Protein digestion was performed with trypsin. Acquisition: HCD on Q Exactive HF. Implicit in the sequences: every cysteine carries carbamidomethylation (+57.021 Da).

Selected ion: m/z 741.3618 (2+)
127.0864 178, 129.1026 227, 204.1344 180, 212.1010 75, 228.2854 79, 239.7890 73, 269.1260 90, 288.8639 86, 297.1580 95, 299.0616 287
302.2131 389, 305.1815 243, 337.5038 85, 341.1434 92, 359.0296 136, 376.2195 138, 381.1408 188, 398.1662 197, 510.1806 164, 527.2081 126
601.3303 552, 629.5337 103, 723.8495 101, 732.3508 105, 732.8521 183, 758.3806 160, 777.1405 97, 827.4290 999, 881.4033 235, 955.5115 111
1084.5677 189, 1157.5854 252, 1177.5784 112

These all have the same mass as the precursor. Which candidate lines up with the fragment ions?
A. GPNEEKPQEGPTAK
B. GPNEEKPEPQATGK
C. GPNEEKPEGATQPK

B, sequence GPNEEKPEPQATGK. In terms of matched b and y ions, the counts are 6 for A, 11 for B and 8 for C.

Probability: 99%
Explained peaks: 204.1344 = y2 | 305.1815 = y3 | 376.2195 = y4 | 601.3303 = y6 | 827.4290 = y8 | 955.5115 = y9 | 1084.5677 = y10 | 269.1260 = b3 | 398.1662 = b4 | 527.2081 = b5 | 881.4033 = b8 | 129.1026 = y1-18 | 381.1408 = b4-17 | 510.1806 = b5-17 | 127.0864 = a2 | 732.3508 = p-18^2+ | 732.8521 = p-17^2+ | 212.1010 = internal-PN | 297.1580 = internal-PQA | 341.1434 = internal-PNE